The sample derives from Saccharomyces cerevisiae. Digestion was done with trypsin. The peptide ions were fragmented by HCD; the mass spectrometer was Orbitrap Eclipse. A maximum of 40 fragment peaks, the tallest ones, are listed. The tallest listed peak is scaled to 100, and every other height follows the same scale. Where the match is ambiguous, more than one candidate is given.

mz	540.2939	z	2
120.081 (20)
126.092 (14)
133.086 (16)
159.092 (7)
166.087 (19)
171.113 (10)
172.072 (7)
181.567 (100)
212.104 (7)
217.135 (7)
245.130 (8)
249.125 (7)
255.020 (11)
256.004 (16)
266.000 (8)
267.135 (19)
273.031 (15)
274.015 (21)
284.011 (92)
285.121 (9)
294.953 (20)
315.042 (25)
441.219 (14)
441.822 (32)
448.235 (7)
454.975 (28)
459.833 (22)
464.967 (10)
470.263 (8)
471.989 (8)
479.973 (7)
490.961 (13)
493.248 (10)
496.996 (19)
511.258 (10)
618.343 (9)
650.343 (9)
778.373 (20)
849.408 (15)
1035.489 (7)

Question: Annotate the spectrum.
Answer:
| m/z | ion |
|---|---|
| 166.087 | y1 |
| 267.135 | y2 |
| 511.258 | y4 |
| 171.113 | b2 |
| 470.263 | b5 |
| 249.125 | y2-H2O |
| 493.248 | y4-H2O |
| 778.373 | y7-H2O |
| 120.081 | F immonium |

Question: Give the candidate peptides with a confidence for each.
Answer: VAIGEVPFTF, probability 0.99

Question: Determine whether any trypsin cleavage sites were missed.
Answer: No.

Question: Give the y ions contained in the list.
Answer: y1, y2 and y4.